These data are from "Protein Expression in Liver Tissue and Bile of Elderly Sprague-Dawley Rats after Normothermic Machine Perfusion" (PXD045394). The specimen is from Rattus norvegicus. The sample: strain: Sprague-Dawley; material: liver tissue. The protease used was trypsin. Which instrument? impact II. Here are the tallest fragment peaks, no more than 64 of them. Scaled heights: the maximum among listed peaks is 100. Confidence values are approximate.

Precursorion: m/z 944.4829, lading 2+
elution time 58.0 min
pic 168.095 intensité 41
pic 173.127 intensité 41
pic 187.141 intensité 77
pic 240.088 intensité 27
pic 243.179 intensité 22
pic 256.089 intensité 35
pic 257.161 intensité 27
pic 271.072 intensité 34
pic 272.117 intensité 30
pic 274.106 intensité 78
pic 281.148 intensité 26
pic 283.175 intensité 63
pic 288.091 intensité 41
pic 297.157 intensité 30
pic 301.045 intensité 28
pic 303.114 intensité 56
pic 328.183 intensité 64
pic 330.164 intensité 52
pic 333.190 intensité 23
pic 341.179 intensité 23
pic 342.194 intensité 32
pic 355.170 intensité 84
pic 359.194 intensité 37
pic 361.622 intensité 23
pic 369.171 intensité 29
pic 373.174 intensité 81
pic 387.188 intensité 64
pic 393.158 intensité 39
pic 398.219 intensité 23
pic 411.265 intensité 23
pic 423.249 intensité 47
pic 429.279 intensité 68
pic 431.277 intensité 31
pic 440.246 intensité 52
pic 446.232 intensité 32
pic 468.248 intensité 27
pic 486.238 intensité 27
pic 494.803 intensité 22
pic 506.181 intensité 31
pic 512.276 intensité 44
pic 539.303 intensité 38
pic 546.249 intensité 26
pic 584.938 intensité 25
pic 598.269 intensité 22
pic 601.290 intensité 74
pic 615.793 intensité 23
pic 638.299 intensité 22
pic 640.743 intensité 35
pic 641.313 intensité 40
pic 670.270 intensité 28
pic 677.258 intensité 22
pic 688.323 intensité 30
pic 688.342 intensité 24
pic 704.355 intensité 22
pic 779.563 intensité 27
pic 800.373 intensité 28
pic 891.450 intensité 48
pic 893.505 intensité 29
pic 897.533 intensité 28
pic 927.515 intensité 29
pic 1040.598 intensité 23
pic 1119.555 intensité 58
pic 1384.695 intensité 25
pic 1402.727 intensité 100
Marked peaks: 429.279: y(4); 891.450: y(8); 1119.555: y(10) +EV; 1402.727: y(13) +PSV; 272.117: b(3) +VGD; 373.174: b(4) +T; 411.265: y(4)-H2O; 1384.695: y(13)-H2O; 468.248: b(5)-H2O
Likeliest peptide: VGDTIPSVEVFEGEPGKK
Reliability: strong
Formula: C84H134N20O29; Theoretical neutral mass: 1886.9626 Da; Precursor error: -6.0 ppm; Source protein: Peroxiredoxin-5, mitochondrial (Prdx5, Q9R063); Position in protein: 57-74; Protein's organism: Rattus norvegicus; Order not shown by the fragments: V1-D3, P6-V8, E9-V10, F11-E14, P15-K18